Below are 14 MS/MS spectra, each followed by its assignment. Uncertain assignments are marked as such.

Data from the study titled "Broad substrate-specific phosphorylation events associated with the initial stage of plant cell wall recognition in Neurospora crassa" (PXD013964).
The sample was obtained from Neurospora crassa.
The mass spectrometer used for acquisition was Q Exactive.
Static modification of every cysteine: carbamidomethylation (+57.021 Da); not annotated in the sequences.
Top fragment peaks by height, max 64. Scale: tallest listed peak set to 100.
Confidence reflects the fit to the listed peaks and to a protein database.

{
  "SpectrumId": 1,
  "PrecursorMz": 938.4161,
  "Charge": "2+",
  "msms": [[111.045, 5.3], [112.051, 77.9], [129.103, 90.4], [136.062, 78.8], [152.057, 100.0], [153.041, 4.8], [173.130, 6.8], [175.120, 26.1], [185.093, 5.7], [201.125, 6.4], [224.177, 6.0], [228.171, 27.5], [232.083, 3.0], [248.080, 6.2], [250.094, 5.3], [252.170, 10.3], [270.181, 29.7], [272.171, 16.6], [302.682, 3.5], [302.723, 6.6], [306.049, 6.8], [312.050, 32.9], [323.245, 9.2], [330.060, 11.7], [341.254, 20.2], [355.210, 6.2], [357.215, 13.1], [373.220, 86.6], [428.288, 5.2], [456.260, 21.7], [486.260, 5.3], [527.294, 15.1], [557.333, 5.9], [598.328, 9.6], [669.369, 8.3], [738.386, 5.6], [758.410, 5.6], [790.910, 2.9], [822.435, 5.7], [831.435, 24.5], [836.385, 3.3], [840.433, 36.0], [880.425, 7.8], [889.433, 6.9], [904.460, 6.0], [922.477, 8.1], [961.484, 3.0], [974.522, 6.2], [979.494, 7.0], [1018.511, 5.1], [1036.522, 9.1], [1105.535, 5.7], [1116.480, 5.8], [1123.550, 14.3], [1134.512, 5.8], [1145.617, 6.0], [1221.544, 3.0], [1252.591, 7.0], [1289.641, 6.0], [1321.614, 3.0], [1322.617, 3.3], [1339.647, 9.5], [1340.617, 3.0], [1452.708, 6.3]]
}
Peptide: VKLSESGGPSS[Phospho]AAAT[Phospho]PTR, probability 75%; else VKLSESGGPS[Phospho]SAAAT[Phospho]PTR, probability 25%
Measured neutral mass: 1874.818 Da
Marked peaks under the best match: 175.12 is y1, 373.22 is y3, 228.17 is b2, 341.25 is b3, 428.29 is b4, 557.33 is b5, 758.41 is b8, 1322.62 is b14, 355.21 is y3-18, 456.26 is y4-98, 527.29 is y5-98, 598.33 is y6-98, 669.37 is y7-98, 836.39 is y8-98, 1134.51 is y12-98, 1221.54 is y13-98, 323.25 is b3-18, 889.43 is prec-98^2+

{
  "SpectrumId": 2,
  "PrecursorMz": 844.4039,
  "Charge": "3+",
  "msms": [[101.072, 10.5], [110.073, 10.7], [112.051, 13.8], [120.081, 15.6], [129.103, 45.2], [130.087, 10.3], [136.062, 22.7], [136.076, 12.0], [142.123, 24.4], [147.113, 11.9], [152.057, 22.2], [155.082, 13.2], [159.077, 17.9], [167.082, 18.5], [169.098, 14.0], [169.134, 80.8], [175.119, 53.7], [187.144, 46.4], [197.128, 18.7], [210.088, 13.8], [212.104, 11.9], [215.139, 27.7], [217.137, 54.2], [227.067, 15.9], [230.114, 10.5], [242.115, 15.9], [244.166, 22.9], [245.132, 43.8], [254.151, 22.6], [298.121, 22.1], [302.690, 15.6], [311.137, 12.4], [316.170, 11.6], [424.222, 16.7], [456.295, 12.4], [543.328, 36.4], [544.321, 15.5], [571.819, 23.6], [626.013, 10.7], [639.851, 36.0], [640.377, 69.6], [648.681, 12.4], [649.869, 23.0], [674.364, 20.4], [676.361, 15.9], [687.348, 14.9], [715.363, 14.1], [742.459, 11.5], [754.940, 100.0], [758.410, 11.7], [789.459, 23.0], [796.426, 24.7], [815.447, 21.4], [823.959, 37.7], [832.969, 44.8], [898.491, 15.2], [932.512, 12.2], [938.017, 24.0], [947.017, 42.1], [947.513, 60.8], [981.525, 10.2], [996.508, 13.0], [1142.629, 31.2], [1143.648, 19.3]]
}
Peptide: no reliable match
Measured neutral mass: 2530.190 Da

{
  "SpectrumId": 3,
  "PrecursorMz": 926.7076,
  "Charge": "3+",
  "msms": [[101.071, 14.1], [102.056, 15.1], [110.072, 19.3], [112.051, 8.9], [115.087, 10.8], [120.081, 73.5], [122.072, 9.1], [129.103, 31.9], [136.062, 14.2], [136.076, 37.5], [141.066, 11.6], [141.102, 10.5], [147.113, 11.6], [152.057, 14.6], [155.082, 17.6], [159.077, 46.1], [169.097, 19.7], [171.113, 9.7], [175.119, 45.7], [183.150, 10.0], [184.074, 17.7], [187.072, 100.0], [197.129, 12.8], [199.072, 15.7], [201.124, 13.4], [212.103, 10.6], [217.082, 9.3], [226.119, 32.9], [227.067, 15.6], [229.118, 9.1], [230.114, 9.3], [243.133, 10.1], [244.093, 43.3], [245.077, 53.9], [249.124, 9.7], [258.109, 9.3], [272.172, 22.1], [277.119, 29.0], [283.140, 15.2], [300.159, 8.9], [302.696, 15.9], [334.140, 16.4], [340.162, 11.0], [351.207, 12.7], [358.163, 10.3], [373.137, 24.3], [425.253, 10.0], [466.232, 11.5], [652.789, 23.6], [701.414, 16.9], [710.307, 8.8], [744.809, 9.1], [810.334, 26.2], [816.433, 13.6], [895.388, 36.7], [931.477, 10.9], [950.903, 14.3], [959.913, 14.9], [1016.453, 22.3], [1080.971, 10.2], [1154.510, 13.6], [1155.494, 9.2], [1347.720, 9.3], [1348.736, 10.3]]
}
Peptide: DAGEFELEGLMS[Phospho]DEEDDDEVAARR, probability 99%
Calculated monoisotopic mass: 2777.1011 Da
Intensity explained: 61%
Measured neutral mass: 2777.101 Da
Marked peaks: 175.12 is y1, 701.41 is y6, 351.21 is y6^2+, 816.43 is y7, 466.23 is y8^2+, 652.79 is y11^2+, 710.31 is y12^2+, 187.07 is b2, 244.09 is b3, 373.14 is b4, 744.81 is y13-98^2+, 810.33 is y14-98^2+, 895.39 is y16-98^2+, 959.91 is y17-98^2+, 1016.45 is y18-98^2+, 1080.97 is y19-98^2+, 1154.51 is y20-98^2+, 159.08 is a2, 171.11 is internal-GL, 201.12 is internal-EV-28, 217.08 is internal-DE-28, 227.07 is internal-DE-18, 229.12 is internal-EV, 243.13 is internal-EL, 245.08 is internal-DE, 249.12 is internal-EF-28, 258.11 is internal-AGE, 277.12 is internal-EF, 300.16 is internal-LEG, 334.14 is internal-GEF, 102.06 is imm. E, 120.08 is imm. F

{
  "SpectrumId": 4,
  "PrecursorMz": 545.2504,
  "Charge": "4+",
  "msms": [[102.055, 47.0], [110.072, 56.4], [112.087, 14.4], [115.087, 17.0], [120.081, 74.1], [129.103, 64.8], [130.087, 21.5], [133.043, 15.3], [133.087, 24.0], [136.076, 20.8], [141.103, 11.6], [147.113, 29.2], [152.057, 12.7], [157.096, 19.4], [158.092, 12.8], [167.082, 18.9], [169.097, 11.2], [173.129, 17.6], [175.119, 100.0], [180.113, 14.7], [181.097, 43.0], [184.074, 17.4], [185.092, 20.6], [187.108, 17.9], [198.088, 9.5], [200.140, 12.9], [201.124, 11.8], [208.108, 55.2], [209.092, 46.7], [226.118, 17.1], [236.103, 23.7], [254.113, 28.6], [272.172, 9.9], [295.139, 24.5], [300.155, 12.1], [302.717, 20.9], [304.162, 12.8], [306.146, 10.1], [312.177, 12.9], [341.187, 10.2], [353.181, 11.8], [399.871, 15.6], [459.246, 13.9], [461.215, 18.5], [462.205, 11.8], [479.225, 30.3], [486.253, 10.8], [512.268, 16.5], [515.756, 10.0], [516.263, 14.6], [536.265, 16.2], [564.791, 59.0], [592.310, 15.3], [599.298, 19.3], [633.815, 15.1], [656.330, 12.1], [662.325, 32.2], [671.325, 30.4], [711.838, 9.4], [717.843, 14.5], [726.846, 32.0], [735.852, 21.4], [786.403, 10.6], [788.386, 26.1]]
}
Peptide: QPPSSIEGSS[Phospho]PSRPTMFHR, probability 90%; else QPPSSIEGS[Phospho]SPSRPTMFHR, probability 5%
Calculated monoisotopic mass: 2176.9725 Da
Intensity explained: 54%
Measured neutral mass: 2176.972 Da
Marked peaks under the best match: 175.12 is y1, 312.18 is y2, 459.25 is y3, 788.39 is y6, 516.26 is y8^2+, 564.79 is y9^2+, 226.12 is b2, 158.09 is y1-17, 599.30 is y10-98^2+, 671.33 is y12-98^2+, 735.85 is y13-98^2+, 208.11 is b2-18, 209.09 is b2-17, 306.15 is b3-17, 479.23 is b5-18, 592.31 is b6-18, 157.10 is internal-PS-28, 167.08 is internal-PS-18, 173.13 is internal-SI-28, 185.09 is internal-PS, 201.12 is internal-SI, 300.16 is internal-IEG, 341.19 is internal-PSR, 486.25 is internal-RPTM, 102.06 is imm. E, 110.07 is imm. H, 112.09 is imm. R-17, 120.08 is imm. F

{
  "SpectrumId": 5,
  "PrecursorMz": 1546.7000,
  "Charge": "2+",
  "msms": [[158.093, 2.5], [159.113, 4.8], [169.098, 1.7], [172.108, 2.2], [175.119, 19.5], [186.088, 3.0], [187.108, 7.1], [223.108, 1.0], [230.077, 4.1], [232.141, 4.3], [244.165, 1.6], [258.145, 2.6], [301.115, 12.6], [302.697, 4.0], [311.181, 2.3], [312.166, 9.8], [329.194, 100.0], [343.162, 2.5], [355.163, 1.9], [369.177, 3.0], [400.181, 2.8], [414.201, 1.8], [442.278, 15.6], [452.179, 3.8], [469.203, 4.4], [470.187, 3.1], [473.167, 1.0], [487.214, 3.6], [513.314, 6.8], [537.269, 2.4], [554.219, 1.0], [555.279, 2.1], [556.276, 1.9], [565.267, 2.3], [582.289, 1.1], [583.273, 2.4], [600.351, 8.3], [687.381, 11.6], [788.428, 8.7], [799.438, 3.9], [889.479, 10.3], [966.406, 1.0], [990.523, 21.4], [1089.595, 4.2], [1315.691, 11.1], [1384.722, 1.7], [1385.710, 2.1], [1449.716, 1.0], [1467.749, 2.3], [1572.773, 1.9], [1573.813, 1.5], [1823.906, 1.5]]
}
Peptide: unidentified
Measured neutral mass: 3091.385 Da

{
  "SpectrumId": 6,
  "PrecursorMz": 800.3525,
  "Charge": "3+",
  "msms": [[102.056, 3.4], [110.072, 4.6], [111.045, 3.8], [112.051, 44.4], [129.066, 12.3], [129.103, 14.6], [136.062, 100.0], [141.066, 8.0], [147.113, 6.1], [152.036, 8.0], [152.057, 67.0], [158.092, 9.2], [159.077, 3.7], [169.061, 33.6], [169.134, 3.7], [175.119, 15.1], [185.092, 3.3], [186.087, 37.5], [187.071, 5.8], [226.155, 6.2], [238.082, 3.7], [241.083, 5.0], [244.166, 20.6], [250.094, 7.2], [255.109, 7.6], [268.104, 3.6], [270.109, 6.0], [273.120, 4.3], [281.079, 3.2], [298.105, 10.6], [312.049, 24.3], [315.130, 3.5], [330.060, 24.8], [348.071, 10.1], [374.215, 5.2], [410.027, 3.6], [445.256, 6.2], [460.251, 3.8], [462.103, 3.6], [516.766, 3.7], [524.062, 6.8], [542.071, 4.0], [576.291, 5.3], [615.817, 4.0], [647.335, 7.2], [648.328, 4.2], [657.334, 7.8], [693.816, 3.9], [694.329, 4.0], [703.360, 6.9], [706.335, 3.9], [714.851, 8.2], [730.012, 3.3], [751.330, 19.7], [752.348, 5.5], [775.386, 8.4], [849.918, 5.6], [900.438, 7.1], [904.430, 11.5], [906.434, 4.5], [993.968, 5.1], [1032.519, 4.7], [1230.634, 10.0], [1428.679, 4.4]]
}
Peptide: none found
Measured neutral mass: 2398.036 Da

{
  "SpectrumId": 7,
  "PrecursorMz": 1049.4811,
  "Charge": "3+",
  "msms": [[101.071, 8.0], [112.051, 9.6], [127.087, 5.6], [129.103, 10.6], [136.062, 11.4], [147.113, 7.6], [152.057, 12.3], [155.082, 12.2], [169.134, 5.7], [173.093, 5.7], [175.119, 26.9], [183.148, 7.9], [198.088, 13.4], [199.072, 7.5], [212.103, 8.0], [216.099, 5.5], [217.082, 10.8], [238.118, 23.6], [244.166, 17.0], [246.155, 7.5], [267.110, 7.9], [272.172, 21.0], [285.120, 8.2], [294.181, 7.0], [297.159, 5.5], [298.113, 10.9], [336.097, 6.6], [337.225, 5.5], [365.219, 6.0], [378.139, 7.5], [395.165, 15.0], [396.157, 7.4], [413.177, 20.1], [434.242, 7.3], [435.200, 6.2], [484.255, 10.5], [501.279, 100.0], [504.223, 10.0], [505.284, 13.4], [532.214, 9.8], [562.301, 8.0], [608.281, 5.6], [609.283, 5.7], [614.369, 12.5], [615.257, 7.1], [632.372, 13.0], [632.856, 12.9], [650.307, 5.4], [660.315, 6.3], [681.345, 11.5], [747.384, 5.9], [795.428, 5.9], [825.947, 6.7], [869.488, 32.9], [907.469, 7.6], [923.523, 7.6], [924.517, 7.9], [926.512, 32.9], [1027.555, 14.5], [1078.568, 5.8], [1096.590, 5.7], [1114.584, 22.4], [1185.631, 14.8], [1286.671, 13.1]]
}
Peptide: unknown
Measured neutral mass: 3145.421 Da

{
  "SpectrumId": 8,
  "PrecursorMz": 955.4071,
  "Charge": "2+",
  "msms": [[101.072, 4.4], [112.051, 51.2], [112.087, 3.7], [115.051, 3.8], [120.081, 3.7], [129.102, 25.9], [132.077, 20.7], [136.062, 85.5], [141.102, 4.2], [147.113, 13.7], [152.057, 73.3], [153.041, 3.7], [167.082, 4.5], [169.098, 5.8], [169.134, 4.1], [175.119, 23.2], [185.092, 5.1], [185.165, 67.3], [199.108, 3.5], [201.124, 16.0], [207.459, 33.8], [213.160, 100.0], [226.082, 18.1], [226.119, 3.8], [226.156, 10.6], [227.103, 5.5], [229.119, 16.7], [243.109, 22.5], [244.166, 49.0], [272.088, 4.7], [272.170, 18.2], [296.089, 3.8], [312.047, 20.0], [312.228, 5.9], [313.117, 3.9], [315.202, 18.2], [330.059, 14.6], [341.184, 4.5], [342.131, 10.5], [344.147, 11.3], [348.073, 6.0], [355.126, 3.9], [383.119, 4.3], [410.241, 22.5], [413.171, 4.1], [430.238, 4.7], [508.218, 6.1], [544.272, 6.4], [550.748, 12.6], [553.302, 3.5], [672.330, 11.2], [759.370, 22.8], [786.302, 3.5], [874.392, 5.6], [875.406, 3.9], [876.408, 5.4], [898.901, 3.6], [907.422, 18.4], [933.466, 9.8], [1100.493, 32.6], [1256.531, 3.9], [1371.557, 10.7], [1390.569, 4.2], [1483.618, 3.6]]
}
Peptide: VLVEDSS[Phospho]PEDSGANDAPK, probability 65%; else VLVEDS[Phospho]SPEDSGANDAPK, probability 35%
Measured neutral mass: 1908.800 Da
Marked peaks under the best match: 147.11 is y1, 244.17 is y2, 315.20 is y3, 430.24 is y4, 544.27 is y5, 672.33 is y7, 759.37 is y8, 874.39 is y9, 1100.49 is y11, 550.75 is y11^2+, 213.16 is b2, 312.23 is b3, 129.10 is y1-18, 226.16 is y2-18, 1256.53 is y13-98, 1371.56 is y14-98, 185.17 is a2, 243.11 is internal-GAN, 342.13 is internal-PED, 344.15 is internal-VED, 875.41 is y9 13C

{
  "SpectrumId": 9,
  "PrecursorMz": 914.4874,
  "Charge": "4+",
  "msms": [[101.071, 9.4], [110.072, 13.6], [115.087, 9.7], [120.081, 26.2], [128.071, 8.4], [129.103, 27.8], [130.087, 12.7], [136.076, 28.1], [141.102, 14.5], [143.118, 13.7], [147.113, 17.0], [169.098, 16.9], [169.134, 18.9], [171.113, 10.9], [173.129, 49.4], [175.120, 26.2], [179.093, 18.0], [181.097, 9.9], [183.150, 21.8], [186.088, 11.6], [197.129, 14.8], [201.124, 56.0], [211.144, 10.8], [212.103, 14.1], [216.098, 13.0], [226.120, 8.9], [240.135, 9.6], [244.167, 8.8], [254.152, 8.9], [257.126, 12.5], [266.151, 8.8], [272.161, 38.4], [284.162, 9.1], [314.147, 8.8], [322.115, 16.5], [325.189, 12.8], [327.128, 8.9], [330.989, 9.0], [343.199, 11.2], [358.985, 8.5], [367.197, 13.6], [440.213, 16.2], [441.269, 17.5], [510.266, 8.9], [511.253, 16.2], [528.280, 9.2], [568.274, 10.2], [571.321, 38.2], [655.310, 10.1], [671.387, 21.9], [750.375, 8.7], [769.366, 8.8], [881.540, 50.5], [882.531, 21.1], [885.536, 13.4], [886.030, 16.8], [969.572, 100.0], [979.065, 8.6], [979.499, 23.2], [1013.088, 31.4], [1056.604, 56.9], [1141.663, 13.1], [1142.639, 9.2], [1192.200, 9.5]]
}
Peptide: unidentified
Measured neutral mass: 3653.920 Da

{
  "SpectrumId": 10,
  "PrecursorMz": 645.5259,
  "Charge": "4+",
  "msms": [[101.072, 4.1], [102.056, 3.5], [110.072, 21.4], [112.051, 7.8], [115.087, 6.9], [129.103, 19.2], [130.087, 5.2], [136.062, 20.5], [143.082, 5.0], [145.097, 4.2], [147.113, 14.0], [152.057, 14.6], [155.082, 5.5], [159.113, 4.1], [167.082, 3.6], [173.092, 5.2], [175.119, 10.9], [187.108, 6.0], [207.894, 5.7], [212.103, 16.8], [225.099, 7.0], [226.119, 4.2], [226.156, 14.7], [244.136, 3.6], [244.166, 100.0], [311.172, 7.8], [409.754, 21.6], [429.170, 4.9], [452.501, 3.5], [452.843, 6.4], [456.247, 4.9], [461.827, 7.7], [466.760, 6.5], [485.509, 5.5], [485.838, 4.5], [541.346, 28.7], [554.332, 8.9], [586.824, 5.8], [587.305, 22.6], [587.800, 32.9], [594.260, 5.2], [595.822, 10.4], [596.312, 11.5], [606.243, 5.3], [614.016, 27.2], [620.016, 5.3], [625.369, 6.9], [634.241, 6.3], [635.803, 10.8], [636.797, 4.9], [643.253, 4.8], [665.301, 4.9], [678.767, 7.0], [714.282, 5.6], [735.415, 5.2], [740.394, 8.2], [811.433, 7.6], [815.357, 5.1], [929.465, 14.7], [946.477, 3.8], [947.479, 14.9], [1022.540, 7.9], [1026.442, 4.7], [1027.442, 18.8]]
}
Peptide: unknown
Measured neutral mass: 2578.074 Da

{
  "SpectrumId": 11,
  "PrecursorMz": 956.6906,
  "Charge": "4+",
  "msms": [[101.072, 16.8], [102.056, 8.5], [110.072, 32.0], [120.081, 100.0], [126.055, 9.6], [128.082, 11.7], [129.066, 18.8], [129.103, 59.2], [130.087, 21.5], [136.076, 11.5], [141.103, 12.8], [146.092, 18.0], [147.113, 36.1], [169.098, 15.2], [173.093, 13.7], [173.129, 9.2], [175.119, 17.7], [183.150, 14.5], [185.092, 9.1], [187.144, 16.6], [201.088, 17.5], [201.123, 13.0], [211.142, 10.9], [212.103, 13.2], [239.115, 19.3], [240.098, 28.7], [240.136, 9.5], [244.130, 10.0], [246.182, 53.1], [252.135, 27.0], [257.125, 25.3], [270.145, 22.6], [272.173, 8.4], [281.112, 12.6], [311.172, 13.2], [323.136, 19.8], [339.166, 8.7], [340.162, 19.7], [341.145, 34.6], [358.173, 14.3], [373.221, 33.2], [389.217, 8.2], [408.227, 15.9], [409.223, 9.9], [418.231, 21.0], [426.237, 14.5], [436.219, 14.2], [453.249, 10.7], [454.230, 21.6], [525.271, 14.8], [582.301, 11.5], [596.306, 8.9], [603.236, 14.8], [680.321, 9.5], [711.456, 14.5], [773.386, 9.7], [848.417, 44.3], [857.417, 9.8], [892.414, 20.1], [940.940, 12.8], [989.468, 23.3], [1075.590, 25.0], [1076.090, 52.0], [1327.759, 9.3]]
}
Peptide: unassigned
Measured neutral mass: 3822.733 Da

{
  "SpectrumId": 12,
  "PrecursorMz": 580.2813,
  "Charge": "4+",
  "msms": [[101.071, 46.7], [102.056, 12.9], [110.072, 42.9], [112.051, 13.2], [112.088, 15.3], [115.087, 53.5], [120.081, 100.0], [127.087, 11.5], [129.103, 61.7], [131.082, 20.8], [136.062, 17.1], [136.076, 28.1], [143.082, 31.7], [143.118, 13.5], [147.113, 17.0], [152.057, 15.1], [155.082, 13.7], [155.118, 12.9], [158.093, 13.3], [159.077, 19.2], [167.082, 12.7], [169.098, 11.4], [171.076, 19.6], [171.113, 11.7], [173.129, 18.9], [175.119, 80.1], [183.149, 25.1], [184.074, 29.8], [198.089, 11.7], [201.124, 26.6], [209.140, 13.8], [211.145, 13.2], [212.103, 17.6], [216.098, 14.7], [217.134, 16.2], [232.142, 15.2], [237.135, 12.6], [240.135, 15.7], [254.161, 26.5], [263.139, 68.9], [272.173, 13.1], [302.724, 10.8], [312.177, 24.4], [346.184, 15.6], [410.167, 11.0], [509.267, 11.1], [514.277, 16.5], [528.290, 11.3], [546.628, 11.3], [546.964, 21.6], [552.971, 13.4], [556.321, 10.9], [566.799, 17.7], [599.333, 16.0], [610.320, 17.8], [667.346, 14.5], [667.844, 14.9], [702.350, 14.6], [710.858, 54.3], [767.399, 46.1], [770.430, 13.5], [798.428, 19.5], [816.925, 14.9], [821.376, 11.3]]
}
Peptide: unidentified
Measured neutral mass: 2317.096 Da

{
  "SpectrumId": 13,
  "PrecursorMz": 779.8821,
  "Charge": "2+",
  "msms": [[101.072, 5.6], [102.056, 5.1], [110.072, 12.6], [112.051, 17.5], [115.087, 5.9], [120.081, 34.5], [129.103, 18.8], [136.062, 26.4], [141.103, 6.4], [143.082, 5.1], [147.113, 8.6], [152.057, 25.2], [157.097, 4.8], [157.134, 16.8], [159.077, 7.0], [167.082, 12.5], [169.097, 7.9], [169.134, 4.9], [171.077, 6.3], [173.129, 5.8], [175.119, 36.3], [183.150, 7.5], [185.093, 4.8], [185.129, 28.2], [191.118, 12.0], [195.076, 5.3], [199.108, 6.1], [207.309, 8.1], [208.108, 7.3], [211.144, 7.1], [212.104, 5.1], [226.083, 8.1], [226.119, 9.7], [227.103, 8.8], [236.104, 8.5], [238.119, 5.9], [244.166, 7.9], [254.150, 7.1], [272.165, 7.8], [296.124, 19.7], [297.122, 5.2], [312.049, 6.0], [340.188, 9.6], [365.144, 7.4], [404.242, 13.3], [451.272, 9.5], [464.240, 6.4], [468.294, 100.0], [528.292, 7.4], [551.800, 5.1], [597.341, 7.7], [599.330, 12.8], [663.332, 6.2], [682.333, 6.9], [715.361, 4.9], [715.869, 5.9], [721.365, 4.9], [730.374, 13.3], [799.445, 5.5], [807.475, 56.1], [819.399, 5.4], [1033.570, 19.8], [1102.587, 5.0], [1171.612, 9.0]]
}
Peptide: LASSS[Phospho]PEPLEPPVR, probability 95%
Calculated monoisotopic mass: 1557.7440 Da
Intensity explained: 48%
Measured neutral mass: 1557.750 Da
Marked peaks: 175.12 is y1, 468.29 is y4, 597.34 is y5, 807.48 is y7, 404.24 is y7^2+, 1033.57 is y9, 185.13 is b2, 272.17 is b3, 451.27 is y4-17, 1102.59 is y10-98, 551.80 is y10-98^2+, 254.15 is b3-18, 157.13 is a2, 244.17 is a3, 159.08 is internal-AS, 183.15 is internal-PL-28, 199.11 is internal-PE-28, 211.14 is internal-PL, 227.10 is internal-PE, 340.19 is internal-EPL, 663.33 is internal-PEPLEP, 102.06 is imm. E

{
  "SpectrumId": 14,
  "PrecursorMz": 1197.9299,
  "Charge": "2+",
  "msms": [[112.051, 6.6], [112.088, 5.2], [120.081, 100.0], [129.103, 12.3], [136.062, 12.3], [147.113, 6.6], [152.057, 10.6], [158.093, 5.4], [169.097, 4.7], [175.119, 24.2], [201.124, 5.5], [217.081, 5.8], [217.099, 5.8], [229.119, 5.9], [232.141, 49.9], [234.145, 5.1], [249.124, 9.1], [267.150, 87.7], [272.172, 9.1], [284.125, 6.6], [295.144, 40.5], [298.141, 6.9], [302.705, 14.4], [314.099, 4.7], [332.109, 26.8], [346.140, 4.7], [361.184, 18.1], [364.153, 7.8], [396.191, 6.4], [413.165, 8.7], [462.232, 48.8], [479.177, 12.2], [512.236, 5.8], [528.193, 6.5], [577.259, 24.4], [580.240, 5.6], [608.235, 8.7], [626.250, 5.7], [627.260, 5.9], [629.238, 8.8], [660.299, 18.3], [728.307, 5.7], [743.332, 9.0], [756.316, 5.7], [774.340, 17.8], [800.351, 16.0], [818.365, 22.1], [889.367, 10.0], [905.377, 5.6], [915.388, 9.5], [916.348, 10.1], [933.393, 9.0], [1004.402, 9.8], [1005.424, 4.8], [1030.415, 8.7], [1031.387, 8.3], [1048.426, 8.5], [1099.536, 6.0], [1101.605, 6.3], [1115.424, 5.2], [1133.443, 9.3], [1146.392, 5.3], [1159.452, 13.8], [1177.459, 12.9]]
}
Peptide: FFTDDLS[Phospho]DVEDDGTT[Phospho]DTEGR, probability 85%; else FFTDDLS[Phospho]DVEDDGT[Phospho]TDTEGR, probability 10%
Calculated monoisotopic mass: 2393.8462 Da
Intensity explained: 67%
Measured neutral mass: 2393.845 Da
Marked peaks under the best match: 175.12 is y1, 232.14 is y2, 361.18 is y3, 462.23 is y4, 577.26 is y5, 916.35 is y8, 1146.39 is y10, 295.14 is b2, 396.19 is b3, 626.25 is b5, 158.09 is y1-17, 660.30 is y6-98, 818.37 is y8-98, 933.39 is y9-98, 1048.43 is y10-98, 1177.46 is y11-98, 608.24 is b5-18, 267.15 is a2, 201.12 is internal-DL-28, 217.08 is internal-TD, 229.12 is internal-DL, 249.12 is internal-FT, 314.10 is internal-TDD-18, 332.11 is internal-TDD, 346.14 is internal-FTD-18, 364.15 is internal-FTD, 479.18 is internal-FTDD, 112.09 is imm. R-17, 120.08 is imm. F